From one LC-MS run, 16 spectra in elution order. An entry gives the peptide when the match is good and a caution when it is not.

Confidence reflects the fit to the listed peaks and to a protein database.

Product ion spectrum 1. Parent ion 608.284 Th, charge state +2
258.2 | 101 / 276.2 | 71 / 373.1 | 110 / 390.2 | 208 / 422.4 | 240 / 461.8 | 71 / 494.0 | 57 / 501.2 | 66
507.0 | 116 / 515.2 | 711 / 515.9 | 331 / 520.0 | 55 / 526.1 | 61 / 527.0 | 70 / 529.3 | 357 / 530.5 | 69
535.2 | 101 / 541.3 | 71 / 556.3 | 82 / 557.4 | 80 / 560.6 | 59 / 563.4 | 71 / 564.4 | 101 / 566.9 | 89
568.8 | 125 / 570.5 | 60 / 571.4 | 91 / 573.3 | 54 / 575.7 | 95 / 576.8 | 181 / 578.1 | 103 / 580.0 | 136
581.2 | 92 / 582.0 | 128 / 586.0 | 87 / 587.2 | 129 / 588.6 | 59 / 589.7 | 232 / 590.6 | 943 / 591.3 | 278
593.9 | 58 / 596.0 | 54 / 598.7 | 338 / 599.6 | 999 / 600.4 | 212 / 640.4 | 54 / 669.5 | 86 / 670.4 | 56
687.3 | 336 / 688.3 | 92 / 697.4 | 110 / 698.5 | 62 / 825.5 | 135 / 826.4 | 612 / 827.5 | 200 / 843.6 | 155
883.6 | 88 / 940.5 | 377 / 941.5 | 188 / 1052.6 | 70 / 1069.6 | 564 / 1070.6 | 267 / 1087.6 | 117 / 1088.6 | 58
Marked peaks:
y2: 276.2
y3: 390.2
y5: 590.6
y6: 687.3
y7: 843.6
y7++: 422.4
y9++: 515.2
y10++: 580.0
b4: 373.1
b5: 529.3
b7: 697.4
b8: 826.4
b9: 940.5
b10: 1069.6
y2-H2O: 258.2
y5-NH3: 573.3
y7-H2O: 825.5
b10-NH3: 1052.6
precursor-H2O++: 599.6
b5 M+1: 530.5
y6 M+1: 688.3
b7 M+1: 698.5
b8 M+1: 827.5
b9 M+1: 941.5
b10 M+1: 1070.6
Sequences that fit:
* GEGERPAQ[Deamidated]NEK - 0.90
* GEGERPAQN[Deamidated]EK - 0.05
The doubt is over which residue is modified.
Modified residues: deamidation on Q8 | Observed mass: 1214.553 Da

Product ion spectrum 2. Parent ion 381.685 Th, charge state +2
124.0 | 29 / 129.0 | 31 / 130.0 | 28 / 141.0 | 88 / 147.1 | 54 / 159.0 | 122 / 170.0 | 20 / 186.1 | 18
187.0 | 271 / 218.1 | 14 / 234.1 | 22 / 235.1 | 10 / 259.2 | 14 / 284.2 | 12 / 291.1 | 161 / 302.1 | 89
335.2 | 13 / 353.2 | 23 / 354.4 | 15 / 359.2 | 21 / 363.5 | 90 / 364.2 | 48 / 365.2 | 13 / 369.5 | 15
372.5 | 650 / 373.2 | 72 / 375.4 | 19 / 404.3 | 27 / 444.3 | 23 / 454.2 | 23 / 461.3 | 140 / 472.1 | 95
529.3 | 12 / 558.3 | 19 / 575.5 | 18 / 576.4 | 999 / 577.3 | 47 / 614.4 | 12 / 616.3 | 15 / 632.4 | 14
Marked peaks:
y1: 147.1
y2: 234.1
y3: 291.1
y4: 404.3
y5: 461.3
y6: 576.4
y7++: 353.2
b2: 187.0
b3: 302.1
b4: 359.2
b5: 472.1
y1-H2O: 129.0
b5-H2O: 454.2
a2: 159.0
precursor-H2O++: 372.5
y6 M+1: 577.3
Sequences that fit:
* GQ[Deamidated]DGIGSK - 0.98
Modified residues: deamidation on Q2 | Observed mass: 761.355 Da

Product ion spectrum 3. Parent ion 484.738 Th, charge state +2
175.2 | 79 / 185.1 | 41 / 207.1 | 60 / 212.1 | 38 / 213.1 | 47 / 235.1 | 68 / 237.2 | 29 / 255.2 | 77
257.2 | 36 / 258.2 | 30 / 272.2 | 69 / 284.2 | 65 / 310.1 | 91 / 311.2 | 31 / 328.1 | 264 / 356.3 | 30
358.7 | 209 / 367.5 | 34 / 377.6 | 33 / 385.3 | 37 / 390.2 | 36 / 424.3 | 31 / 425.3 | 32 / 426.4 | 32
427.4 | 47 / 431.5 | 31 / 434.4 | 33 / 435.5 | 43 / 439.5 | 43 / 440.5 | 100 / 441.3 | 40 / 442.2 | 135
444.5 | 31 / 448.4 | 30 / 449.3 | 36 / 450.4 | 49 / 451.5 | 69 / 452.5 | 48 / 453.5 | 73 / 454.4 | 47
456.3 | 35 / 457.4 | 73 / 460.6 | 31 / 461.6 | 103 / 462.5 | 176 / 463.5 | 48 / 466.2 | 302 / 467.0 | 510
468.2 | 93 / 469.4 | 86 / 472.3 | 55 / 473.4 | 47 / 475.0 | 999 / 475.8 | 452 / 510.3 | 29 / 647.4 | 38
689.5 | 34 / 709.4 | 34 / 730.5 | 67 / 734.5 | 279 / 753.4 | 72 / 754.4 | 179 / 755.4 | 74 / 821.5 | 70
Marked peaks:
y6: 647.4
y7: 734.5
y8: 821.5
b2: 235.1
y7-H2O++: 358.7
a2: 207.1
Sequences that fit:
* FSSQ[Deamidated]QAATK - 0.50
* FSSQQ[Deamidated]AATK - 0.45
The doubt is over which residue is modified.
Observed mass: 967.461 Da

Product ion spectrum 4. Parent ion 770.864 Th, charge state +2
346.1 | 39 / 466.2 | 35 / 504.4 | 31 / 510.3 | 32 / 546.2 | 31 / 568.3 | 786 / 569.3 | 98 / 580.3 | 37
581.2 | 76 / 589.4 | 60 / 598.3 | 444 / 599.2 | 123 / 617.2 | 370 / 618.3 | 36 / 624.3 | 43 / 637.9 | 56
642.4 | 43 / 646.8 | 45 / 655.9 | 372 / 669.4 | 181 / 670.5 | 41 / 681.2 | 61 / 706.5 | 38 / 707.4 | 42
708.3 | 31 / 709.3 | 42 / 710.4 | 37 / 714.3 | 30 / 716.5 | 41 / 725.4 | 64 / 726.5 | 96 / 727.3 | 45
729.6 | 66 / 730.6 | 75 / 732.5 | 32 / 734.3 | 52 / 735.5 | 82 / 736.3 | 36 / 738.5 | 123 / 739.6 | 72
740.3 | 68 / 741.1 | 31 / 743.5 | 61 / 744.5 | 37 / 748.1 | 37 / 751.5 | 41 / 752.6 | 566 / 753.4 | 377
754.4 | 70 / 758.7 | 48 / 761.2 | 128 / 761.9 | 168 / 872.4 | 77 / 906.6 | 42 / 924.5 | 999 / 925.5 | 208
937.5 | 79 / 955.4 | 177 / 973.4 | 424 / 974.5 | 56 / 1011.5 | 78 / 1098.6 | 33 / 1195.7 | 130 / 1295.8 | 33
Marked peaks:
y5: 568.3
y6: 669.4
y9: 924.5
y10: 1011.5
y11: 1098.6
y12: 1195.7
y12++: 598.3
y13++: 655.9
b3: 346.1
b6: 617.2
b7: 714.3
b9: 872.4
b10: 973.4
y9-H2O: 906.6
b10-H2O: 955.4
precursor-H2O++: 761.9
y5 M+1: 569.3
b6 M+1: 618.3
y6 M+1: 670.5
y9 M+1: 925.5
b10 M+1: 974.5
Sequences that fit:
* TQ[Deamidated]DPSSPGTTPPQAR - 0.98
Modified residues: deamidation on Q2 | Observed mass: 1539.713 Da

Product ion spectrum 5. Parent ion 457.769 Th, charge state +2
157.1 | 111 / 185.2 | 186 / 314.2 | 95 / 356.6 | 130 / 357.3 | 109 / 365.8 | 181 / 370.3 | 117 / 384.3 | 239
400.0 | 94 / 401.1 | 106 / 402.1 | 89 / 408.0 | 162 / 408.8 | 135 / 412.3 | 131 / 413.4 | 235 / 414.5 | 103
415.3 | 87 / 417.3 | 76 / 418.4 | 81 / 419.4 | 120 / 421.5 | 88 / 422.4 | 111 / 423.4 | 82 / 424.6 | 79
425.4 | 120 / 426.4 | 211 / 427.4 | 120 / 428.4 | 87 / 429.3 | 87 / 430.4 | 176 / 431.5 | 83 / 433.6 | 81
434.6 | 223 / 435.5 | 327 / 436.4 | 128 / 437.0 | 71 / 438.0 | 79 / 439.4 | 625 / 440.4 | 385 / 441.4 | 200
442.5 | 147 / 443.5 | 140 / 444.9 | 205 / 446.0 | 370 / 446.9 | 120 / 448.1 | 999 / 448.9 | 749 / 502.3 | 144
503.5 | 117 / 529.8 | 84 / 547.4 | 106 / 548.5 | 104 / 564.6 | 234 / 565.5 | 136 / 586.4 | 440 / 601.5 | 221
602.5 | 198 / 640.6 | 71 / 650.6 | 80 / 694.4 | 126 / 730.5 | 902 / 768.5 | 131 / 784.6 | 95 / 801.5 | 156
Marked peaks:
y4: 502.3
y5: 601.5
y6: 730.5
y6++: 365.8
y7: 801.5
b2: 185.2
b3: 314.2
b4: 413.4
b6: 640.6
b7: 768.5
y3-NH3: 357.3
a2: 157.1
Sequences that fit:
* LAQ[Deamidated]VQVQK - 0.90
* LAQVQ[Deamidated]VQK - 0.05
The doubt is over which residue is modified.
Modified residues: deamidation on Q3 | Observed mass: 913.523 Da

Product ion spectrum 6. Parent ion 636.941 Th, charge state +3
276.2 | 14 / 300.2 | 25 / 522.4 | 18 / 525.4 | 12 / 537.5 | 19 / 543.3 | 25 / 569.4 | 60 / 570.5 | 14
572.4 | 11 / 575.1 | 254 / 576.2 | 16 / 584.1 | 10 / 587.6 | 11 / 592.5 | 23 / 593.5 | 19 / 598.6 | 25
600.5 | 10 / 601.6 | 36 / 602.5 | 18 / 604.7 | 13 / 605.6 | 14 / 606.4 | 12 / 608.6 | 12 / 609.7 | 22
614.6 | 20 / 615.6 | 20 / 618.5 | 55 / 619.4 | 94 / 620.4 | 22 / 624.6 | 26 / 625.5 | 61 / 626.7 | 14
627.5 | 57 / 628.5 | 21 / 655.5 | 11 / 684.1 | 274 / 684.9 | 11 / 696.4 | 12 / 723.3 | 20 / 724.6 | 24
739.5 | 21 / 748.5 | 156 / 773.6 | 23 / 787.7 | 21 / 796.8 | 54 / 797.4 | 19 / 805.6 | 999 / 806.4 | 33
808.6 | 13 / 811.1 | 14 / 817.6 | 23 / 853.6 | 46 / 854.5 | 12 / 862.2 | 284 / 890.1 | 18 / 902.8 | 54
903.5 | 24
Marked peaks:
y11++: 684.1
y12++: 748.5
y13++: 805.6
y14+++: 575.1
b3: 300.2
b5: 543.3
b14++: 817.6
y14++ or b8: 862.2
Sequences that fit:
* DAINQ[Deamidated]GM[Oxidation]DEELERDEK - 0.45
Observed mass: 1907.801 Da

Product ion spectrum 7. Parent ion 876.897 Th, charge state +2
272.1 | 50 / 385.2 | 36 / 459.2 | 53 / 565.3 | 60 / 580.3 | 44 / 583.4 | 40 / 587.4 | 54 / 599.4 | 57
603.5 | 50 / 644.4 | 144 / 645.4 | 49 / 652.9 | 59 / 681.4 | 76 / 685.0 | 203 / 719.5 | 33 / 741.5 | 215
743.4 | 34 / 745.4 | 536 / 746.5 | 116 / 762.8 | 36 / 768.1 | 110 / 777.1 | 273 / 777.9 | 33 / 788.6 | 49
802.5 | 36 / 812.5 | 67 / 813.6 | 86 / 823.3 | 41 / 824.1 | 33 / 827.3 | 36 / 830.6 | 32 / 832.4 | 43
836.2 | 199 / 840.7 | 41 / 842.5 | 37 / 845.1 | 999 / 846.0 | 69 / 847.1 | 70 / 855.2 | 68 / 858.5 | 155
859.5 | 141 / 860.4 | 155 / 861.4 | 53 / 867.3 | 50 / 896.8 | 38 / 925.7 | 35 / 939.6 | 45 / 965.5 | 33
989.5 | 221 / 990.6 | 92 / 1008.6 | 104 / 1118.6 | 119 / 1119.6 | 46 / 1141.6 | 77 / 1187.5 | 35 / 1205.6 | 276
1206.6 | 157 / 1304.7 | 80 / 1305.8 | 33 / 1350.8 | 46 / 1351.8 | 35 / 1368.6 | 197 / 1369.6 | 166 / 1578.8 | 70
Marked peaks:
y3: 459.2
y4: 587.4
y5: 644.4
y6: 745.4
y7: 860.4
y8: 989.5
y9: 1118.6
y10: 1205.6
y10++: 603.5
y11: 1368.6
y11++: 685.0
y12++: 741.5
y13++: 777.1
b3: 272.1
b4: 385.2
b9: 1008.6
b14: 1578.8
y7-H2O: 842.5
y10-H2O: 1187.5
y11-H2O: 1350.8
y13-H2O++: 768.1
y5 M+1: 645.4
y7 M+1: 861.4
y8 M+1: 990.6
y9 M+1: 1119.6
y10 M+1: 1206.6
y11-H2O M+1: 1351.8
y11 M+1: 1369.6
Sequences that fit:
* TVAIYSEQ[Deamidated]DTGQM[Oxidation]HR - 0.95
Modified residues: deamidation on Q8 and oxidation on M13 | Observed mass: 1751.779 Da

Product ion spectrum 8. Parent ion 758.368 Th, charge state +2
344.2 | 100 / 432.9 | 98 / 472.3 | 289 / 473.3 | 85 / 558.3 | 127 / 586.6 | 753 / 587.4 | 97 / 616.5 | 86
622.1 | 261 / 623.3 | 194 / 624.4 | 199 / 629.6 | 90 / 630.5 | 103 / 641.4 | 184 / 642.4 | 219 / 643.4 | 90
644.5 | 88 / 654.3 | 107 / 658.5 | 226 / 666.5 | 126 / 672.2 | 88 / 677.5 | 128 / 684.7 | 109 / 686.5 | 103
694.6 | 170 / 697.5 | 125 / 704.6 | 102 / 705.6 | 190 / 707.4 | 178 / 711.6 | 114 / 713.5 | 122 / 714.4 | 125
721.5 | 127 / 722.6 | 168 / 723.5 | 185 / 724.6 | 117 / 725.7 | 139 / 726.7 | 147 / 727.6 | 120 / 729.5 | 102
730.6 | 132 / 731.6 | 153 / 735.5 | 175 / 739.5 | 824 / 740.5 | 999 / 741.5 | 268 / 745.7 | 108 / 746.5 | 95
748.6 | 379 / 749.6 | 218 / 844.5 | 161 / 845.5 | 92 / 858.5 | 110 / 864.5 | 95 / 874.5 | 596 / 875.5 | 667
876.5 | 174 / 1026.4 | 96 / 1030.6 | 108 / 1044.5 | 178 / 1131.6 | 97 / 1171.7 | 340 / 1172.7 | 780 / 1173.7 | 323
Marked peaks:
y8: 875.5
y11: 1172.7
y13++: 686.5
b4: 344.2
b7: 641.4
b7-NH3: 624.4
y8 M+1: 876.5
y11 M+1: 1173.7
Sequences that fit:
* GSQAPSLPNTSEAQ[Deamidated]K - 0.50
* GSQAPSLPN[Deamidated]TSEAQK - 0.20
The doubt is over which residue is modified.
Observed mass: 1514.721 Da

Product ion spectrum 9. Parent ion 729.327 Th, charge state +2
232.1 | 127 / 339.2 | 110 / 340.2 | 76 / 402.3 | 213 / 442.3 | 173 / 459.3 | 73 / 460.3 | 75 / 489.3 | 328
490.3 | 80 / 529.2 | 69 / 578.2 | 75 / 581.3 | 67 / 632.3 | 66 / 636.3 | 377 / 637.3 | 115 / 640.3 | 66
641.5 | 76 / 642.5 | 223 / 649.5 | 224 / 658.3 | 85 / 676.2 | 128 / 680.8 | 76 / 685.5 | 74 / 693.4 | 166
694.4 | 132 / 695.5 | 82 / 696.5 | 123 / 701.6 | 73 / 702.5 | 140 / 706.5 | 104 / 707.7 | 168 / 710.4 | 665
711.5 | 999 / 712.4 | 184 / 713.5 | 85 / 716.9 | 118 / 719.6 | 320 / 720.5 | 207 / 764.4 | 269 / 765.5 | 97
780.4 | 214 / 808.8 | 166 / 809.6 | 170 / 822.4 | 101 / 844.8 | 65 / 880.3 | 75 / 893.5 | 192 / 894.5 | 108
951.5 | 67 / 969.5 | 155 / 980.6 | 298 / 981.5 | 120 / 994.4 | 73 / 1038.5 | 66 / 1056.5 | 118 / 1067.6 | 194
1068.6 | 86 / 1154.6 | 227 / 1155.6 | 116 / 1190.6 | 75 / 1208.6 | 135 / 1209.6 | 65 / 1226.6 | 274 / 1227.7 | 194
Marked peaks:
y2: 232.1
y4: 402.3
y5: 489.3
y6: 636.3
y7: 764.4
y8: 893.5
y9: 980.6
y10: 1067.6
y11: 1154.6
y12++: 642.5
b8: 822.4
b9: 969.5
b10: 1056.5
b12: 1226.6
b5-H2O: 460.3
b7-H2O: 676.2
b9-H2O: 951.5
b10-H2O: 1038.5
b12-H2O: 1208.6
y5 M+1: 490.3
y6 M+1: 637.3
y7 M+1: 765.5
y8 M+1: 894.5
y9 M+1: 981.5
y10 M+1: 1068.6
y11 M+1: 1155.6
b12 M+1: 1227.7
Sequences that fit:
* SSQ[Deamidated]SSSQ[Deamidated]QFSGIGR - 0.75
* SSQ[Deamidated]SSSQQ[Deamidated]FSGIGR - 0.15
The doubt is over which residue is modified.
Observed mass: 1456.639 Da

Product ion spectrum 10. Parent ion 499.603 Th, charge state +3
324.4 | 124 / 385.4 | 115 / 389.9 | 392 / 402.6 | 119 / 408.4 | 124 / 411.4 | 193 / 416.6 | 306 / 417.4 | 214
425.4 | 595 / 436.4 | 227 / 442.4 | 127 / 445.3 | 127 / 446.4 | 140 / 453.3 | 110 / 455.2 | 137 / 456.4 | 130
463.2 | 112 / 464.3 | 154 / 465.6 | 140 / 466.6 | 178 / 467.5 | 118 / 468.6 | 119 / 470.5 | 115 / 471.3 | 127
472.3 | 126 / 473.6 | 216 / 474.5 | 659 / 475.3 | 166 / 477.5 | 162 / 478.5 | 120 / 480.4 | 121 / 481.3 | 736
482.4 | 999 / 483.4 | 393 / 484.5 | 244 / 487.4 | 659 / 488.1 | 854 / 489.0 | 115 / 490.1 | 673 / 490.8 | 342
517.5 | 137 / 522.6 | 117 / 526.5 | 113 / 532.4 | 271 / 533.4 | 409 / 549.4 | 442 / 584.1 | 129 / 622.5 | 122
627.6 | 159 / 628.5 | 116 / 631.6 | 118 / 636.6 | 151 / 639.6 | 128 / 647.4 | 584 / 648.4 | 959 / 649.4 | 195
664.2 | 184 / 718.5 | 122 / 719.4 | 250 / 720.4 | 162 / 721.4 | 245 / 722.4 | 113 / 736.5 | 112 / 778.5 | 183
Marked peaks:
y4: 446.4
y5: 533.4
y6: 648.4
y7: 719.4
y12++: 636.6
b4: 436.4
b5: 549.4
b7: 778.5
b7++: 389.9
b8++: 425.4
b10++: 526.5
b5-NH3: 532.4
b6-NH3: 647.4
y6 M+1: 649.4
Sequences that fit:
* KPPLLN[Deamidated]NADSVQ[Deamidated]AK - 0.80
* KPPLLNN[Deamidated]ADSVQ[Deamidated]AK - 0.20
The doubt is over which residue is modified.
Observed mass: 1495.787 Da

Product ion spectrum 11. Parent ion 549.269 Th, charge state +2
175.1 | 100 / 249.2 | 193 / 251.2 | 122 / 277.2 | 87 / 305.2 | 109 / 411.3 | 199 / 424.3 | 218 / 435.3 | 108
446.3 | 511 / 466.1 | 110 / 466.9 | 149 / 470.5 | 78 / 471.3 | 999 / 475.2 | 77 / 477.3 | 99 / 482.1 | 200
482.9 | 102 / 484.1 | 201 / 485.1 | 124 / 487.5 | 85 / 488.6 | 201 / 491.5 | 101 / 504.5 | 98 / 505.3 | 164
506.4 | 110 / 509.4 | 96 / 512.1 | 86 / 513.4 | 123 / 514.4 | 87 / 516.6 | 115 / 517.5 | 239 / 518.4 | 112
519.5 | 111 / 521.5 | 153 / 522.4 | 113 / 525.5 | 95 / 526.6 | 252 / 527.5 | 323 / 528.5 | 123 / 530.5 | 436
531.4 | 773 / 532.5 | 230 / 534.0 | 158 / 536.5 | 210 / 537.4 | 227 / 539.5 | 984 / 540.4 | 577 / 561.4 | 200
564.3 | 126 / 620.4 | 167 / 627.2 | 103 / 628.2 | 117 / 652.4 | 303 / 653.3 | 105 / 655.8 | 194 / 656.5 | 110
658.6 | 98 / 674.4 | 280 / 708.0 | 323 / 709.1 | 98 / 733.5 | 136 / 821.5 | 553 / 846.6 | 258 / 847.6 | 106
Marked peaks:
y1: 175.1
y4: 446.3
y5: 561.4
y6: 674.4
y7: 821.5
y7++: 411.3
b2: 277.2
b3: 424.3
b4: 537.4
b5: 652.4
a2: 249.2
b5 M+1: 653.3
Sequences that fit:
* YIM[Oxidation]LN[Deamidated]PSSR - 0.99
Modified residues: oxidation on M3 and deamidation on N5 | Observed mass: 1096.523 Da

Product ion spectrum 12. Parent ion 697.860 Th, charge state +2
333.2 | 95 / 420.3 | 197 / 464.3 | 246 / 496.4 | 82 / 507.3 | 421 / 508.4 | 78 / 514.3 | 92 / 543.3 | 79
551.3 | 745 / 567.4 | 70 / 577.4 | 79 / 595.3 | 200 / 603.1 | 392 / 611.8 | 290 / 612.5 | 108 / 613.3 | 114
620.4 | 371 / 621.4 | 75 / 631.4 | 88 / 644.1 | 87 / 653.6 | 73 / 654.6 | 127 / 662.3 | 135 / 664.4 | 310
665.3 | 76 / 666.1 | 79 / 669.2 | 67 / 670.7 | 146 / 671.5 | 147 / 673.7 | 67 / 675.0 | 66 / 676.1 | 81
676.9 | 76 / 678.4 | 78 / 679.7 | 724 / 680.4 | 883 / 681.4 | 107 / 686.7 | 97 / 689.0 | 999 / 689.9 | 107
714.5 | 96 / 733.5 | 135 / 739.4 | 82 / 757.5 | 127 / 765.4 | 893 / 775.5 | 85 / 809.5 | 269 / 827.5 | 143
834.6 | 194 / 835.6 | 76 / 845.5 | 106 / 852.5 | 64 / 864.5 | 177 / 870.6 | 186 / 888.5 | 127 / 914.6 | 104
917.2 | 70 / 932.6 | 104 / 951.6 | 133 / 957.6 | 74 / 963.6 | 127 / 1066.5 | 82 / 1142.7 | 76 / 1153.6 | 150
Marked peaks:
y3: 333.2
y4: 420.3
y5: 507.3
y6: 620.4
y7: 733.5
y8: 834.6
y9: 963.6
y12++: 611.8
b7: 662.3
b8: 775.5
b9: 888.5
y13-H2O++: 653.6
b6-H2O: 543.3
b8-H2O: 757.5
b10-H2O: 957.6
precursor-H2O++: 689.0
y5 M+1: 508.4
y6 M+1: 621.4
y8 M+1: 835.6
Sequences that fit:
* ATTGTQ[Deamidated]TLLSSGTR - 0.99
Modified residues: deamidation on Q6 | Observed mass: 1393.705 Da

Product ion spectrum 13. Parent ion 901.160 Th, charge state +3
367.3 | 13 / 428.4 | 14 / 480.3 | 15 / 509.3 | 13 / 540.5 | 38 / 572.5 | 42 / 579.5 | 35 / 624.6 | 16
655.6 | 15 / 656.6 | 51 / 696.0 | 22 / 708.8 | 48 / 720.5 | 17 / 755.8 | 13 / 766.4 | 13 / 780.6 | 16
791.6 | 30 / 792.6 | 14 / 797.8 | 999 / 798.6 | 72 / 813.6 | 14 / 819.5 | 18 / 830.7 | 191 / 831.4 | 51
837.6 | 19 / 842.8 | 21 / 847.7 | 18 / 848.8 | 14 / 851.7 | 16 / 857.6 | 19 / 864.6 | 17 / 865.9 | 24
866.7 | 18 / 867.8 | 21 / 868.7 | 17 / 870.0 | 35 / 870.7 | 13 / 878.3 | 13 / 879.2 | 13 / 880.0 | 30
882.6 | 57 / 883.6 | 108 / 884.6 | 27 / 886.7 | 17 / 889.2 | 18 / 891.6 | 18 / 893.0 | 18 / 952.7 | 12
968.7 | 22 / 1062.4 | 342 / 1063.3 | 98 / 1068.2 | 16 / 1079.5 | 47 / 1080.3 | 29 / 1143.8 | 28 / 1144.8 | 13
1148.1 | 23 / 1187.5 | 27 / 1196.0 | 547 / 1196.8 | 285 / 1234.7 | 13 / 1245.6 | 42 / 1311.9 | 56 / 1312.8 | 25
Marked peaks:
y10: 1143.8
y12: 1311.9
y12++: 656.6
y20++: 1062.4
y20+++: 708.8
y23++: 1196.0
y23+++: 797.8
y24++: 1245.6
y24+++: 830.7
b6: 579.5
b14++: 696.0
a9: 842.8
y10 M+1: 1144.8
y12 M+1: 1312.8
Sequences that fit:
* VLVPGIPGHHAAIKPAPPQ[Deamidated]TEQVESK - 0.40
* VLVPGIPGHHAAIKPAPPQTEQ[Deamidated]VESK - 0.35
The doubt is over which residue is modified.
Observed mass: 2700.458 Da

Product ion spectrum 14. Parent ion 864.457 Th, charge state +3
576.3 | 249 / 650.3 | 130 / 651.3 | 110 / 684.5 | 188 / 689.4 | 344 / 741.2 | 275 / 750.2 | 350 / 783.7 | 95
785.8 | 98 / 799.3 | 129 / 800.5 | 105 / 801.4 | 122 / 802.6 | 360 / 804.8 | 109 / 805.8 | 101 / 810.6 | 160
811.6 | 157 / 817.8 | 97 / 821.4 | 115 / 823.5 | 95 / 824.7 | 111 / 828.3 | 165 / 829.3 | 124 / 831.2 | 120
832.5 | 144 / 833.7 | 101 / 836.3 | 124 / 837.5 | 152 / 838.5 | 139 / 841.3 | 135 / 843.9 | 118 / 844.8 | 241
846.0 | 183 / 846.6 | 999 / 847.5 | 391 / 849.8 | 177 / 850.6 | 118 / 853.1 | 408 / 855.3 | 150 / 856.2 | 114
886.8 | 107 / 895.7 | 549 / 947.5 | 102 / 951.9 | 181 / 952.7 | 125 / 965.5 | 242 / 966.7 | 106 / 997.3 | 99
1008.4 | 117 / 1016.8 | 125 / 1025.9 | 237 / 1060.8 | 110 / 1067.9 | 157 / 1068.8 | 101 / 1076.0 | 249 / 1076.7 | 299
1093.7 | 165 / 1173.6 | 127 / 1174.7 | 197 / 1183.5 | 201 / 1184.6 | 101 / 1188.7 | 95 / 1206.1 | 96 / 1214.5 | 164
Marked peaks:
y5: 576.3
y6: 689.4
y7: 802.6
y8: 965.5
y9: 1093.7
y17++: 997.3
y21++: 1183.5
b14++: 750.2
b16++: 895.7
b21++: 1173.6
y8 M+1: 966.7
Sequences that fit:
* IITITGTQDQIQ[Deamidated]NAQYLLQ[Deamidated]NSVK - 0.40
* IITITGTQDQIQ[Deamidated]NAQYLLQN[Deamidated]SVK - 0.25
* IITITGTQDQIQN[Deamidated]AQYLLQ[Deamidated]NSVK - 0.10
* IITITGTQDQIQN[Deamidated]AQYLLQN[Deamidated]SVK - 0.05
The doubt is over which residue is modified.
Observed mass: 2590.349 Da

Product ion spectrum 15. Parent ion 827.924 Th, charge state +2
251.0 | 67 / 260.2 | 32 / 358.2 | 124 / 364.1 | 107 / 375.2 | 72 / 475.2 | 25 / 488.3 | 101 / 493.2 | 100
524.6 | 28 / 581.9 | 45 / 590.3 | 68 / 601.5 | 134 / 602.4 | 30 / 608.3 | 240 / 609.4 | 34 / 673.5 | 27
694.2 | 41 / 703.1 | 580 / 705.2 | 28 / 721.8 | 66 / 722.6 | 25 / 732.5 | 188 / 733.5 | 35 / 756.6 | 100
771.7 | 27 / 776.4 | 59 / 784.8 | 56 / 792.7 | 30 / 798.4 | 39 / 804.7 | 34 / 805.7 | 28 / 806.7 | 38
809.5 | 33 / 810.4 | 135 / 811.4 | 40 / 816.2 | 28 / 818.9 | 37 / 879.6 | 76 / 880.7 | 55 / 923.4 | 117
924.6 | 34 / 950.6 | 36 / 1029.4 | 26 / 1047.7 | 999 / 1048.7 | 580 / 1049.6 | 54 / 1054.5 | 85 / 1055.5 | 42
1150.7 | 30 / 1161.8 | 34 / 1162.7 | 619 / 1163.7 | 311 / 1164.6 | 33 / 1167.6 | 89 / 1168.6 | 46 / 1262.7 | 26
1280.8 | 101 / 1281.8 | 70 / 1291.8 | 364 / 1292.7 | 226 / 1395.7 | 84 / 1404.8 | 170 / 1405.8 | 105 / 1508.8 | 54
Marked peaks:
y2: 260.2
y3: 375.2
y4: 488.3
y5: 601.5
y6: 732.5
y7: 879.6
y8: 950.6
y9: 1047.7
y9++: 524.6
y10: 1162.7
y10++: 581.9
y11: 1291.8
y12: 1404.8
y12++: 703.1
b2: 251.0
b3: 364.1
b4: 493.2
b5: 608.3
b7: 776.4
b8: 923.4
b9: 1054.5
b10: 1167.6
b11: 1280.8
b12: 1395.7
b13: 1508.8
y3-NH3: 358.2
b4-H2O: 475.2
b5-H2O: 590.3
b11-H2O: 1262.7
y5 M+1: 602.4
b5 M+1: 609.4
y6 M+1: 733.5
y7 M+1: 880.7
b8 M+1: 924.6
y9 M+1: 1048.7
b9 M+1: 1055.5
y10 M+1: 1163.7
b10 M+1: 1168.6
b11 M+1: 1281.8
y11 M+1: 1292.7
y12 M+1: 1405.8
Sequences that fit:
* SYLEN[Deamidated]PAFMLLDLK - 0.99
Modified residues: deamidation on N5 | Observed mass: 1653.833 Da

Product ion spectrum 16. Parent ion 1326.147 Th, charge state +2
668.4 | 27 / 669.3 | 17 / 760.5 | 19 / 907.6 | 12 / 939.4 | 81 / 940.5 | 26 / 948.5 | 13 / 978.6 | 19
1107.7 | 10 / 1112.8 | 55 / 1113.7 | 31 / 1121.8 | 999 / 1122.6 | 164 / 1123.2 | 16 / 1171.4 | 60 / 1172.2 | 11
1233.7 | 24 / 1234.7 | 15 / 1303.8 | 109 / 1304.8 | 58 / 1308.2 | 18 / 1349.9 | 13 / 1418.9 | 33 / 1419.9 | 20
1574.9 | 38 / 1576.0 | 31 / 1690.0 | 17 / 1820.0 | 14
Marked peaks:
y7: 760.5
y8: 907.6
y9: 978.6
y10: 1107.7
y12: 1303.8
y13: 1418.9
y15: 1574.9
y21++: 1121.8
y22++: 1171.4
b11: 1233.7
y21-H2O++: 1112.8
b11 M+1: 1234.7
y12 M+1: 1304.8
y13 M+1: 1419.9
y15 M+1: 1576.0
Sequences that fit:
* FYVPPTQEDGVDPVEAFAQ[Deamidated]NVLSK - 0.50
* FYVPPTQEDGVDPVEAFAQN[Deamidated]VLSK - 0.40
The doubt is over which residue is modified.
Observed mass: 2650.279 Da

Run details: Origin (species): Homo sapiens. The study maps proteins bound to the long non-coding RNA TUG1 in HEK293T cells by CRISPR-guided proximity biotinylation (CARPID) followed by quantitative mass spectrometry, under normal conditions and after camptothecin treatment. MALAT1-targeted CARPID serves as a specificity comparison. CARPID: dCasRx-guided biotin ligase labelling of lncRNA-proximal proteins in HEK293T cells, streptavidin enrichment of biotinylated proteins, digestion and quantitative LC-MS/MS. Sample details: strain: HEK293T; material: cells; treatment: bait: MALAT1-targeting guide RNA; method: CARPID proximity labelling, LC-MS/MS. The proteins had been digested by trypsin. Fragment tolerance: 0.5 m/z.